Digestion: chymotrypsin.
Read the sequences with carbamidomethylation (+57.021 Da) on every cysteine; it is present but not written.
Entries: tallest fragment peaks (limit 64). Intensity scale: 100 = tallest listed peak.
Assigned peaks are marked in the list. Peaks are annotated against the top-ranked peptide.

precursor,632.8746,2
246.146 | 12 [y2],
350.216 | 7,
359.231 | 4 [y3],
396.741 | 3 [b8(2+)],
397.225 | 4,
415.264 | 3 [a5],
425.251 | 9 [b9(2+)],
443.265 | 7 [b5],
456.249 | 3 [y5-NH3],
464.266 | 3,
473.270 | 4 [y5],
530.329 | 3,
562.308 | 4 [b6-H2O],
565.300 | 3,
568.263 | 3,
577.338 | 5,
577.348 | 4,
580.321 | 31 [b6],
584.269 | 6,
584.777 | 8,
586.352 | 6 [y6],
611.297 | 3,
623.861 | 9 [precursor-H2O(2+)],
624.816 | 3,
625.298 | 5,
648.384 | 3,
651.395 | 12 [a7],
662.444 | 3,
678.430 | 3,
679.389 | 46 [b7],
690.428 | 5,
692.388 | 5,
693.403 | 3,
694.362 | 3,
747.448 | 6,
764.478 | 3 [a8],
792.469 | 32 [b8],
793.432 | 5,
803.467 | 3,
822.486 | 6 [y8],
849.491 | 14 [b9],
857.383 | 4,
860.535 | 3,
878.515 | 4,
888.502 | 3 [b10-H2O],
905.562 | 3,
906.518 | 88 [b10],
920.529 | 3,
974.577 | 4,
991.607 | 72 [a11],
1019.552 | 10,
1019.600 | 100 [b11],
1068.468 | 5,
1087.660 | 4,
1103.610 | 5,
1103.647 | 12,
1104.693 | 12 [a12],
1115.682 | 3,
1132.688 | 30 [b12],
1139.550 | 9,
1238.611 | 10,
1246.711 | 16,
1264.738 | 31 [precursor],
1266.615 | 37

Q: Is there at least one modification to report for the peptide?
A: No, none.

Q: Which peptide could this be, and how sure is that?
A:
1) GGSKLHVIGGILN (99%)

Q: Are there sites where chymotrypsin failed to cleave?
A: 2 found, after L5 and L12.

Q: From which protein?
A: Serine/threonine-protein phosphatase BSU1 (BSU1, Q9LR78), residues 261 to 273 (not unique: other genes encoding it, 2).

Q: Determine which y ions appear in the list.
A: y2, y3, y5, y6 and y8.